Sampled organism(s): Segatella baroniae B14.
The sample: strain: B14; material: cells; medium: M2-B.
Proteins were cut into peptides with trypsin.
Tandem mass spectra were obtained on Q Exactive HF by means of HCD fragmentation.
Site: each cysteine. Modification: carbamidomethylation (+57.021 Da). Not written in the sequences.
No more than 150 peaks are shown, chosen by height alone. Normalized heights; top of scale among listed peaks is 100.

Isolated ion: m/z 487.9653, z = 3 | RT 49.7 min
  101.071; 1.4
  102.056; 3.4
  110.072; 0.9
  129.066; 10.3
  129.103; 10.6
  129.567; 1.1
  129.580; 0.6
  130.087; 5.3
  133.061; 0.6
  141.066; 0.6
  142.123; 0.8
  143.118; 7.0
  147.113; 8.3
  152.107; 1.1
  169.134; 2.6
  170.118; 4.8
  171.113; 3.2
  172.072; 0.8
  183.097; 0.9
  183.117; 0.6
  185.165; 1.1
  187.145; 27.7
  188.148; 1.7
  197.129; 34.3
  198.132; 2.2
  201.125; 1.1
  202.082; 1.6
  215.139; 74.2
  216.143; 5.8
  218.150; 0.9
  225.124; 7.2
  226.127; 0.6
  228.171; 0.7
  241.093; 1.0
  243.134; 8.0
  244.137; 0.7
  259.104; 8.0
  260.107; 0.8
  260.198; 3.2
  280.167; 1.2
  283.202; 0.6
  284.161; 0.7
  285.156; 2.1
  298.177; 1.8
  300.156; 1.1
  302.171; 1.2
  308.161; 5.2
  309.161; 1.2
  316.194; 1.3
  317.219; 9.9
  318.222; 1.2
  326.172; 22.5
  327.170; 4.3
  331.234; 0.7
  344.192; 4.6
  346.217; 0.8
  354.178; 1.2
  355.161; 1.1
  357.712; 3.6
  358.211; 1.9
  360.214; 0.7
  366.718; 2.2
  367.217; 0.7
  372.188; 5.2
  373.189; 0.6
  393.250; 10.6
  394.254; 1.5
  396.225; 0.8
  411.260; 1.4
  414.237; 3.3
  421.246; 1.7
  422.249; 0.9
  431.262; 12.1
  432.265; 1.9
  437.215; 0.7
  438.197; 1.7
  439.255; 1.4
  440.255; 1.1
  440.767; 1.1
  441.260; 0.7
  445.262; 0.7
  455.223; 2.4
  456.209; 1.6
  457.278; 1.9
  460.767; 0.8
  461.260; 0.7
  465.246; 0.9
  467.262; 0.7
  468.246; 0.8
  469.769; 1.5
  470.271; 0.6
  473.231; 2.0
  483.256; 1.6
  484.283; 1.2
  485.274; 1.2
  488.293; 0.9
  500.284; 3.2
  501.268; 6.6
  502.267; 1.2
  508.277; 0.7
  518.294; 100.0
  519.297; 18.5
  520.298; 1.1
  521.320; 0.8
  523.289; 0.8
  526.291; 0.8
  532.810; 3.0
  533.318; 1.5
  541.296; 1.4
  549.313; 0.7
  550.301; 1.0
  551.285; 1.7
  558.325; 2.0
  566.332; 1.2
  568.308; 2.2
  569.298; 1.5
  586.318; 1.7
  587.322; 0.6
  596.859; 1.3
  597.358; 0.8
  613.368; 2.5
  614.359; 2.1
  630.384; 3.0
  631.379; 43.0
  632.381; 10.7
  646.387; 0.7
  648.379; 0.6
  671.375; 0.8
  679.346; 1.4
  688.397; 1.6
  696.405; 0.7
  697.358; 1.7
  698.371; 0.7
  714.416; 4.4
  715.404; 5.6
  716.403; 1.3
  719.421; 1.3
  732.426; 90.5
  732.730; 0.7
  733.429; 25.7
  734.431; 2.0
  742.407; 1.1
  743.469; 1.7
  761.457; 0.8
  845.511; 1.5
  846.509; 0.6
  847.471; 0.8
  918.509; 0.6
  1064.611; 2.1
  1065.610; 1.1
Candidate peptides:
- AVVKPSHLGLELAK (90%)
Chemical formula: C67H116N18O18
Theoretical neutral mass: 1460.8715 Da
Bond coverage: 10 of 13
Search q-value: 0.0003
Source protein: Alpha-glucosidase (susB, D8DXY7)
Residues: 51-64
Organism: Segatella baroniae
Ions assigned: y1 (147.113), y2 (218.150), y3 (331.234), y6 (630.384), y7 (743.469), y8(2+) (440.767), y9(2+) (484.283), y10 (1064.611), y10(2+) (532.810), y11(2+) (596.859), y12(2+) (646.387), b2 (171.113), b7 (719.421), b7(2+) (360.214), b11(2+) (566.332), y1-H2O (129.103), y1-NH3 (130.087), y2-NH3 (201.125), b12-NH3(2+) (614.359), a2 (143.118), Imm-E (102.056), Imm-H (110.072), y11(2+) iso1 (597.358), y10 iso1 (1065.610)
Probable co-eluting peptide: EITLSNGLK, charge 2, m/z 487.78; its peaks: b2 (243.134), y2 (260.198), y3 (317.219), y4 (431.262), y5 (518.294), y6 (631.379), y7 (732.426), y8 (845.511)